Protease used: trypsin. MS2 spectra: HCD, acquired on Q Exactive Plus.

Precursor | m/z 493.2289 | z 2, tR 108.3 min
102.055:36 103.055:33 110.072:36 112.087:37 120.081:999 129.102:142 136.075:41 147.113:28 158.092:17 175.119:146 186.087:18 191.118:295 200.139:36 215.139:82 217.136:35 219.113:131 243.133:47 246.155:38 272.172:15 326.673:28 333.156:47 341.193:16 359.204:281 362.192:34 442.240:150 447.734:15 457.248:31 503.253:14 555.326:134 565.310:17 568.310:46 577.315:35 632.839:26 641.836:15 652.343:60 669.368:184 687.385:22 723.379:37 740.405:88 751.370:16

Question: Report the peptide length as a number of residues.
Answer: 8 amino acid residues.

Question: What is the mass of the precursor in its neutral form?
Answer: Computed: 984.443 Da. Method: (m/z − 1.00728) × 2.

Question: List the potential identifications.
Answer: FANLT[+79.9663]PSR (confidence 0.98)

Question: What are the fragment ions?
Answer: 112.087 [R-NH3 immonium], 120.081 [F immonium], 158.092 [y1-NH3+], 175.119 [y1+], 186.087 [internal AN], 191.118 [a2+], 219.113 [b2+], 333.156 [b3+], 341.193 [y3-H2O+], 359.204 [y3+], 442.240 [y4-H3PO4+], 555.326 [y5-H3PO4+], 669.368 [y6-H3PO4+], 740.405 [y7-H3PO4+]

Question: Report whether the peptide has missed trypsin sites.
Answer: Zero.

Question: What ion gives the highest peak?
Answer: It is F immonium at m/z 120.081: the immonium ion of phenylalanine.

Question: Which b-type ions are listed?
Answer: b2 and b3.